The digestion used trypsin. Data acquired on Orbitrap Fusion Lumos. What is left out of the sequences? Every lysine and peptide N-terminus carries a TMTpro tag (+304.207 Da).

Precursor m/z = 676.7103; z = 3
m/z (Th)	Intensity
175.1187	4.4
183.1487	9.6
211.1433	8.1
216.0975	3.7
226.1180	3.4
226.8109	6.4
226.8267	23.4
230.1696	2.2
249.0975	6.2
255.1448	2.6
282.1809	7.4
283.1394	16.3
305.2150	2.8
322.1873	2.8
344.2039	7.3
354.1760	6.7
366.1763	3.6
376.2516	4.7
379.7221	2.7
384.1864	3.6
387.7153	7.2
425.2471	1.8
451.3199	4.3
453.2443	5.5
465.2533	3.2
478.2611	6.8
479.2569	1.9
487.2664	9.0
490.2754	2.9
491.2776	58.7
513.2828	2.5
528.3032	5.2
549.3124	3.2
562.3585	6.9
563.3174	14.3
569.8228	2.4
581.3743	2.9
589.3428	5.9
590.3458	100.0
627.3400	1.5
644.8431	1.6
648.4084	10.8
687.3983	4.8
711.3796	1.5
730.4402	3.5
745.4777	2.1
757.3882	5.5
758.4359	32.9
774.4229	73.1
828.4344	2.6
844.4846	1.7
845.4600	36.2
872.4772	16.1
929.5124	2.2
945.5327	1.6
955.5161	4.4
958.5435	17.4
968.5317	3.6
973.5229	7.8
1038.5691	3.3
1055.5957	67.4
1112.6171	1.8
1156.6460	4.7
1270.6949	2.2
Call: ADVPANTPLAPQQVFR (high)
PTMs: only the fixed ones
Error: -1.7 ppm
Matched intensity: 79%
Backbone bonds with an ion: 13 of 15
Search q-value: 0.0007
Measured neutral mass: 2027.109 Da
Specificity: one end was not made by the enzyme
Interpreted peaks: 590.3458 -> b3; 774.4229 -> y6; 1055.5957 -> y9; 491.2776 -> b2; 845.4600 -> y7; 758.4359 -> b5; 958.5435 -> y8; 283.1394 -> internal PAN; 872.4772 -> b6; 183.1487 -> internal PL-CO; 211.1433 -> internal PL; 973.5229 -> b7; 282.1809 -> internal PLA; 387.7153 -> y6^2+; 354.1760 -> internal PQQ; 453.2443 -> internal PQQV; 528.3032 -> y9^2+; 687.3983 -> b4; 1156.6460 -> y10; 376.2516 -> b1; 175.1187 -> y1; 955.5161 -> b7-H2O; 216.0975 -> internal NT; 384.1864 -> internal PANT; 730.4402 -> a5; 226.1180 -> internal PQ; 1038.5691 -> y9-NH3; 549.3124 -> y4; 305.2150 -> whole tag; 322.1873 -> y2; 828.4344 -> y7-NH3; 513.2828 -> y14^3+; 569.8228 -> y10-H2O^2+; 1270.6949 -> y11; 844.4846 -> a6; 945.5327 -> a7; 711.3796 -> y13-NH3^2+; 627.3400 -> y11-NH3^2+